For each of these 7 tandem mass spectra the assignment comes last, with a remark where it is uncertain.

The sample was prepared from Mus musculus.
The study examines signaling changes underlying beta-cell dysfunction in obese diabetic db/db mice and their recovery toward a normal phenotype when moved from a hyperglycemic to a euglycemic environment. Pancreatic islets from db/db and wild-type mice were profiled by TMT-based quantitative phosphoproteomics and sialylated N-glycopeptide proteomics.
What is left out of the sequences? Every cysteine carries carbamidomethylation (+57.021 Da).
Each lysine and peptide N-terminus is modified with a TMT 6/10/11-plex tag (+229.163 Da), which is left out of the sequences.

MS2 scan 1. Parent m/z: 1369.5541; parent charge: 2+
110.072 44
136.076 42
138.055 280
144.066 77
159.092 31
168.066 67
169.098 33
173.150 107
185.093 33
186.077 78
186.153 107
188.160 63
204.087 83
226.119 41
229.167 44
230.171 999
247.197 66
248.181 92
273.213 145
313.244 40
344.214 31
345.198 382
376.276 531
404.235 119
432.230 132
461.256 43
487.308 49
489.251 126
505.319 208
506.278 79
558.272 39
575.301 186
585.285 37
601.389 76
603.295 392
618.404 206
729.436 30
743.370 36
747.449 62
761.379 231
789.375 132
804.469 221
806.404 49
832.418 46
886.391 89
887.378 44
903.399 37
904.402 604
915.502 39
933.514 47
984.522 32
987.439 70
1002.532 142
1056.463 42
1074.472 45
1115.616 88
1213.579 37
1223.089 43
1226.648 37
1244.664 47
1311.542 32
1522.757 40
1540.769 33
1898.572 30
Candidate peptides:
* DSGNWDTS(+79.97)GS(+79.97)ELS(+79.97)EGELEK (55%)
* DSGNWDT(+79.97)SGS(+79.97)ELS(+79.97)EGELEK (40%)
* DSGNWDT(+79.97)S(+79.97)GSELS(+79.97)EGELEK (5%)
The site of the modification is ambiguous.
Peak labels (top candidate):
- Imm-W, 159.09
- tag ion, 230.17
- b_1, 345.20
- y_1, 376.28
- a_2, 404.24
- b_2, 432.23
- a_3, 461.26
- y_2-H2O, 487.31
- b_3, 489.25
- y_2, 505.32
- a_4, 575.30
- b_4-H2O, 585.29
- b_4, 603.30
- y_3, 618.40
- y_4-H2O, 729.44
- y_4, 747.45
- a_5, 761.38
- b_5, 789.38
- y_5, 804.47
- b_6-H2O, 886.39
- b_6-NH3, 887.38
- b_6, 904.40
- y_6-H2O, 915.50
- y_6, 933.51
- b_7-H2O, 987.44
- y_7-H3PO4, 1002.53
- b_8-H3PO4, 1074.47
- y_8-H3PO4, 1115.62
- y_9-H3PO4, 1244.66

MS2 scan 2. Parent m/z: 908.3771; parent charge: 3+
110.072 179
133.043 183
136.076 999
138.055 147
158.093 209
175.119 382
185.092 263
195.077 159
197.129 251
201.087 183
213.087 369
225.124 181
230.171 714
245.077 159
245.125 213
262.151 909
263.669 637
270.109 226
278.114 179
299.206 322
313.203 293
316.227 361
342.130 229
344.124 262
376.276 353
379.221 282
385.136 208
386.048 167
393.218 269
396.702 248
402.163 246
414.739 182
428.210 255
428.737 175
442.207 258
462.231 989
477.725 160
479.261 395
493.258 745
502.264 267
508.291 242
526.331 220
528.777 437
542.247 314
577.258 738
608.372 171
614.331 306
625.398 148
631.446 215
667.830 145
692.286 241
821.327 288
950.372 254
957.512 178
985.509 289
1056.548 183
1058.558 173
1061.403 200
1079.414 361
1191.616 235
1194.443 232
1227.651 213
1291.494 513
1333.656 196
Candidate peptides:
* RAS(+79.97)VCAEAYNPDEEEDDAESR at M+1 (85%)
Chemical formula: C103[13C]4H166N30[15N]O48PS | Matched intensity: 68%
Peak labels:
- Imm-C(cam), 133.04
- Imm-Y, 136.08
- y_1-NH3, 158.09
- y_1, 175.12
- int PD-CO, 185.09
- int AE, 201.09
- int PD, 213.09
- tag ion, 230.17
- int DE, 245.08
- y_2-NH3, 245.13
- y_2, 262.15
- b_3-H3PO4++, 263.67
- int YN, 278.11
- b_4-H3PO4++, 313.20
- int PDE, 342.13
- b_5-H3PO4++, 393.22
- y_7-H2O++, 402.16
- b_6-H3PO4++, 428.74
- b_5++, 442.21
- y_4, 462.23
- b_6++, 477.73
- b_7-H3PO4++, 493.26
- b_3-H3PO4, 526.33
- b_8-H3PO4++, 528.78
- b_7++, 542.25
- y_5, 577.26
- b_4-H3PO4, 625.40
- y_6, 692.29
- y_7, 821.33
- y_8, 950.37
- b_7-H3PO4, 985.51
- b_8-H3PO4, 1056.55
- y_9-H2O, 1061.40
- y_9, 1079.41
- y_10, 1194.44
- y_11, 1291.49
- b_10-H3PO4, 1333.66

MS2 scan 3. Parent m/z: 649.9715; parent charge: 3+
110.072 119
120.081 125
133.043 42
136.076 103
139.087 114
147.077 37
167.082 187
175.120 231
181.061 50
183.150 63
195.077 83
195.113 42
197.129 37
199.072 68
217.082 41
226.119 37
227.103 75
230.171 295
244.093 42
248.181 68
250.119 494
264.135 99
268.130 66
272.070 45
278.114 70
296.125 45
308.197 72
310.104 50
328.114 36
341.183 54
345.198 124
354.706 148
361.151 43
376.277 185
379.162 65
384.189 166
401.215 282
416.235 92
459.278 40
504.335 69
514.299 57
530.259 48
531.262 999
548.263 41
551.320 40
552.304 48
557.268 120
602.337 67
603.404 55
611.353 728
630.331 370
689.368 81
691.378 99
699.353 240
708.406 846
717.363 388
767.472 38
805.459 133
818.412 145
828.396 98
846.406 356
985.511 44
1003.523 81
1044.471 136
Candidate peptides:
* DADVSEES(+79.97)PPPLPER at M+1 (99%)
Chemical formula: C77[13C]4H129N19[15N]O33P | Matched intensity: 69%
Peak labels:
- y_1, 175.12
- int PP, 195.11
- int SE-H2O, 199.07
- int SE, 217.08
- int PE, 227.10
- tag ion, 230.17
- int PPL, 308.20
- b_1, 345.20
- y_6++, 354.71
- y_3-NH3, 384.19
- y_3, 401.22
- b_2, 416.24
- y_4, 514.30
- b_3, 531.26
- a_4, 602.34
- y_5, 611.35
- b_4, 630.33
- a_5, 689.37
- y_6-NH3, 691.38
- b_5-H2O, 699.35
- y_6, 708.41
- b_5, 717.36
- y_7, 805.46
- a_6, 818.41
- b_6-H2O, 828.40
- b_6, 846.41
- y_9-H3PO4, 1003.52
- b_8-H3PO4, 1044.47

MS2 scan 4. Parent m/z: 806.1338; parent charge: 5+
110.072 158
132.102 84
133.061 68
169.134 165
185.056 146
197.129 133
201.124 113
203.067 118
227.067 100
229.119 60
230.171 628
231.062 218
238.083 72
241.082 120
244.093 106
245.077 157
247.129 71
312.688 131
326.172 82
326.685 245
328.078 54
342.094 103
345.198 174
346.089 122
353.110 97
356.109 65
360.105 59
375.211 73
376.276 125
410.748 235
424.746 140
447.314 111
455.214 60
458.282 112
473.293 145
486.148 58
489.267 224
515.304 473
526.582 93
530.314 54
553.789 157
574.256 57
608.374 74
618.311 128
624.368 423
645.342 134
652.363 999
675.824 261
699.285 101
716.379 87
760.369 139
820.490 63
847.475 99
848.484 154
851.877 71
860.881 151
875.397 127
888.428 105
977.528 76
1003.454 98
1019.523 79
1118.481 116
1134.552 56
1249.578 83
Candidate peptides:
* DLGHPVEEEDES(+79.97)GDQEDDDDEIDDGDKDQDI (99%)
Chemical formula: C153[13C]8H243N38[15N]2O78P | Mass error: +2.5 ppm | Matched intensity: 76%
Peak labels:
- Imm-H, 110.07
- y_1, 132.10
- int PV-CO, 169.13
- int PV, 197.13
- int DD-CO, 203.07
- int ED-H2O, 227.07
- y_2-H2O, 229.12
- tag ion, 230.17
- int DD, 231.06
- int DQ, 244.09
- int ED, 245.08
- y_2, 247.13
- int PVE, 326.17
- b_4++, 326.69
- int EDD-H2O, 342.09
- b_1, 345.20
- int DDD, 346.09
- int EDD, 360.11
- b_5++, 375.21
- b_6++, 424.75
- int PVEE, 455.21
- b_2, 458.28
- int DK, 473.29
- b_7++, 489.27
- b_3, 515.30
- int GDK, 530.31
- b_8++, 553.79
- b_9++, 618.31
- a_4, 624.37
- int DGDK, 645.34
- b_4, 652.36
- b_10++, 675.82
- int PVEEED, 699.29
- int DKDQ, 716.38
- a_6, 820.49
- y_5, 847.48
- b_6, 848.48
- b_14-H3PO4++, 860.88
- b_7, 977.53
- y_7, 1019.52
- y_8, 1134.55
- y_9, 1249.58

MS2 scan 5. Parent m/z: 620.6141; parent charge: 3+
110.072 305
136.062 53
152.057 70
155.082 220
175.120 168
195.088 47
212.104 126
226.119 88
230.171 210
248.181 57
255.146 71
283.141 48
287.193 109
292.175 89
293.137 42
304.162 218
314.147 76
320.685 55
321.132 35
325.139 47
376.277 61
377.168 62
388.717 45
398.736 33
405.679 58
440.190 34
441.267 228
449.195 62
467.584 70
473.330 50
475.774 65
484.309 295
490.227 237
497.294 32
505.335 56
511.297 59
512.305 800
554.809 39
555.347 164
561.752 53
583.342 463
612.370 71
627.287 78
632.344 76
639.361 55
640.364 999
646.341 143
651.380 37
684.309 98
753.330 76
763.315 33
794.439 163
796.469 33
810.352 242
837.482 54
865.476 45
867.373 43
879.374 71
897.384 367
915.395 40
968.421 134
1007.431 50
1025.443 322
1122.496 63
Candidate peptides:
* GPGAAGPGASGS(+79.97)GHGEER (99%)
Chemical formula: C69[13C]4H116N24[15N]O30P | Mass error: +2.3 ppm | Matched intensity: 80%
Peak labels:
- Imm-H, 110.07
- int PG, 155.08
- y_1, 175.12
- int GH, 195.09
- int GPG, 212.10
- int PGA, 226.12
- tag ion, 230.17
- int AGPG, 283.14
- b_1, 287.19
- y_2, 304.16
- y_5++, 314.15
- y_7-H3PO4++, 377.17
- y_8-H3PO4++, 405.68
- b_3, 441.27
- y_9-H3PO4++, 449.20
- a_4, 484.31
- y_4, 490.23
- b_4, 512.31
- a_5, 555.35
- y_12-H3PO4++, 561.75
- b_5, 583.34
- a_6, 612.37
- y_5, 627.29
- b_6, 640.36
- y_6, 684.31
- y_7-H3PO4, 753.33
- b_8, 794.44
- y_8-H3PO4, 810.35
- a_9, 837.48
- b_9, 865.48
- y_9-H3PO4, 897.38
- y_10-H3PO4, 968.42
- y_11-H3PO4, 1025.44
- y_12-H3PO4, 1122.50

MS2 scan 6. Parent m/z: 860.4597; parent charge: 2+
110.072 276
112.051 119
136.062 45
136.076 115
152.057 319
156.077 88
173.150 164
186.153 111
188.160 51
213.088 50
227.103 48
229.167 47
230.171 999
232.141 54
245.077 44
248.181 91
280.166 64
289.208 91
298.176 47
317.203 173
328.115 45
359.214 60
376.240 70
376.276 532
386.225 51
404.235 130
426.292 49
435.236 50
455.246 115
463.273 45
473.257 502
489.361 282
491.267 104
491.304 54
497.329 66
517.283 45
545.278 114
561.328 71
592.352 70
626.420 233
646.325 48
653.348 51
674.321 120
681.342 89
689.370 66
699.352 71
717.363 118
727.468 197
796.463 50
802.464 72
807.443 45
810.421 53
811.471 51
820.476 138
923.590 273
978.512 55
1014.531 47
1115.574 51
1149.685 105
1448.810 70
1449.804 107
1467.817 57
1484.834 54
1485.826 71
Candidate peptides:
* SSS(+79.97)PEPVTHLK (98%)
Chemical formula: C67[13C]8H125N16[15N]2O25P | Mass error: +2.2 ppm | Matched intensity: 54%
Peak labels:
- Imm-H, 110.07
- tag ion, 230.17
- int PVT-H2O, 280.17
- a_1, 289.21
- int PVT, 298.18
- b_1, 317.20
- a_2, 376.24
- y_1, 376.28
- b_2-H2O, 386.23
- b_2, 404.24
- int PVTH, 435.24
- b_3-H3PO4, 473.26
- y_2, 489.36
- y_3, 626.42
- b_5-H3PO4, 699.35
- y_4, 727.47
- precursor-H3PO4++, 811.47
- y_6, 923.59
- y_8, 1149.69

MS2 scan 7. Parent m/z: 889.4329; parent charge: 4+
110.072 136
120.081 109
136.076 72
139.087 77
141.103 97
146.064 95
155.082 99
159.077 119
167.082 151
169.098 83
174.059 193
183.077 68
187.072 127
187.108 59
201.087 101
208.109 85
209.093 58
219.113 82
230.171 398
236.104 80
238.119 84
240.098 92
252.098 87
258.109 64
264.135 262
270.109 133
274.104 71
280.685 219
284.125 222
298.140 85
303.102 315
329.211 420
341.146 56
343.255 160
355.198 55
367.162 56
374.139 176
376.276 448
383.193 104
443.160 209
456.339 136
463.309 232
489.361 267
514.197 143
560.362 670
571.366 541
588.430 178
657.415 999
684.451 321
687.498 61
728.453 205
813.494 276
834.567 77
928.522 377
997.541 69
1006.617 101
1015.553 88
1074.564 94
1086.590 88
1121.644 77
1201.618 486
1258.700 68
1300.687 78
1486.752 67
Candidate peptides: none found